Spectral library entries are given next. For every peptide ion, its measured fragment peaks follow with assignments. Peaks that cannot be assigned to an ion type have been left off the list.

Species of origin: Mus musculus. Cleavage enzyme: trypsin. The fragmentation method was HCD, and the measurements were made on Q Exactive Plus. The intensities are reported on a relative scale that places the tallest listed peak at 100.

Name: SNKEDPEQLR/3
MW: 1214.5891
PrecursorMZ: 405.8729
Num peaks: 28
84.045 48 imm E-H2O
84.082 76 imm K-NH3
86.097 100 imm L/I
88.040 9 imm D
101.072 22 imm Q
102.056 40 imm E
158.093 17 y1-NH3
175.120 71 y1
185.056 9 b2-NH3
199.108 14 internal-PE-CO
202.083 16 b2
227.102 12 internal-PE
287.625 9 b5²⁺
288.204 38 y2
312.677 22 y5-H2O²⁺
321.683 30 y5²⁺
355.162 15 internal-PEQ
373.175 13 internal-KED
399.235 19 y3-NH3
416.263 94 y3
459.224 10 b4
507.765 9 y8²⁺
527.294 38 y4-H2O
545.305 30 y4
556.236 11 b5-H2O
557.224 17 b5-NH3
574.247 46 b5
642.358 41 y5
Confidence in the match: 99%